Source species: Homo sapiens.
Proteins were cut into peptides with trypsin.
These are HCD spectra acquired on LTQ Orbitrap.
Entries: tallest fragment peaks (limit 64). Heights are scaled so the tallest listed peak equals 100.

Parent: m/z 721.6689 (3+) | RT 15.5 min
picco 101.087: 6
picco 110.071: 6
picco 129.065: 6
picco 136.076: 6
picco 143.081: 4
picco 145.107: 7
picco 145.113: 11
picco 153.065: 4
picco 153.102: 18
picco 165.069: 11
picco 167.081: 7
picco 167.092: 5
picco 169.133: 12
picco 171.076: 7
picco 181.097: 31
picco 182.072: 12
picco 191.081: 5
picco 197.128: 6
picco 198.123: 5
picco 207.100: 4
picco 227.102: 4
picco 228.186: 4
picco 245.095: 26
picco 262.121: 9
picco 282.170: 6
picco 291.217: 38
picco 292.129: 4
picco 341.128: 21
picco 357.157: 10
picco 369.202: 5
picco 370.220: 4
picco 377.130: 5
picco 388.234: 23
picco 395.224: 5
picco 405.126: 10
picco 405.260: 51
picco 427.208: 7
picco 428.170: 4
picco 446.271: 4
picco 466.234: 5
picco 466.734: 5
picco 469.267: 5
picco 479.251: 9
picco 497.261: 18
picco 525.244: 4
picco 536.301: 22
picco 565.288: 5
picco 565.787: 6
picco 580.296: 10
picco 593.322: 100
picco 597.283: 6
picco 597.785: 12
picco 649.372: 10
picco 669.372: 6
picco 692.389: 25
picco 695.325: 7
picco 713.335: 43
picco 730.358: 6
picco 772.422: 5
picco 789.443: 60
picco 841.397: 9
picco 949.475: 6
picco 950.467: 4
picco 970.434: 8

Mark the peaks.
{"110.07": "imm. H", "169.13": "int PV-CO", "197.13": "int PV", "227.10": "int EP", "245.10": "int PM[+15.9949]", "282.17": "b1", "291.22": "y1", "369.20": "b2", "388.23": "y2-NH3", "395.22": "y6²⁺", "405.13": "int PM[+15.9949]C[+57.0215]", "405.26": "y2", "466.73": "y7-NH3²⁺", "469.27": "a3", "479.25": "b3-H2O", "497.26": "b3", "525.24": "b8-H2O²⁺", "536.30": "y3", "565.29": "y9-CH4SO²⁺", "565.79": "y9-CH4SO²⁺+i", "580.30": "b4-H2O", "593.32": "y4", "597.28": "y9²⁺", "692.39": "y5", "695.33": "b5-H2O", "713.34": "b5", "772.42": "y6-NH3", "789.44": "y6", "841.40": "b6", "949.48": "y7", "970.43": "b7"}

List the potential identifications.
1. [+144.1021]-HSQTDQEPM[+15.9949]C[+57.0215]PVGMNK[+144.1021] - 0.99

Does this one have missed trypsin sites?
None present.

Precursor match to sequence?
The calculated value is m/z 721.6672, and the resulting error is +2.3 ppm.

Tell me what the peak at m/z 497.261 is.
For m/z 497.261, the assignment is b3: the first 3 residues (HSQ), charge 1+.

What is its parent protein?
Collagen alpha-2(IV) chain (COL4A2, P08572), residues 1495 to 1510.